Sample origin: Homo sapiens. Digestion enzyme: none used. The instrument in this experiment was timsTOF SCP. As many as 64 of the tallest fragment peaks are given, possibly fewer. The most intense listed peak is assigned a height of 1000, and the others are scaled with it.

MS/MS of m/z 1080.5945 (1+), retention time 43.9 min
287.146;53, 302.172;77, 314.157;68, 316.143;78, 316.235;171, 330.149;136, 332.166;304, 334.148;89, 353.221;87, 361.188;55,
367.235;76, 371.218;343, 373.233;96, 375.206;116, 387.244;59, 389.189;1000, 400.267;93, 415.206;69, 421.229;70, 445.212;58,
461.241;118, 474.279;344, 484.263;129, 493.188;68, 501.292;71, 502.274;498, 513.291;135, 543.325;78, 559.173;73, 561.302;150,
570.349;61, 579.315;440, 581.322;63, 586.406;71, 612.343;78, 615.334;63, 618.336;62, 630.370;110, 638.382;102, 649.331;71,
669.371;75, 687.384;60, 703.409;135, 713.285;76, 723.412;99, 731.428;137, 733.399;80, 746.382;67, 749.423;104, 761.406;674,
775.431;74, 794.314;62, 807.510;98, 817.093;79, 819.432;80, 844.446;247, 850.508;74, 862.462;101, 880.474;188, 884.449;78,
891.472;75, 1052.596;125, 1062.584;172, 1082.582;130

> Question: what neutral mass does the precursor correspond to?
1079.587 Da, calculated as (m/z − 1.00728) × 1.

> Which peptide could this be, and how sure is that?
SLMGIKMTTV
Confidence: confident

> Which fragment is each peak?
ion	m/z
y(3)-H2O	302.172
b(3)	332.166
internal MTT	334.148
a(4)	361.188
internal IKM	373.233
b(4)	389.189
a(5)	474.279
b(5)-H2O	484.263
b(5)	502.274
y(5)-H2O	561.302
y(5)	579.315
b(6)	630.370
y(7)-H2O	731.428
y(7)	749.423
b(7)	761.406
b(8)-H2O	844.446
b(8)	862.462
y(8)	880.474
parent-H2O	1062.584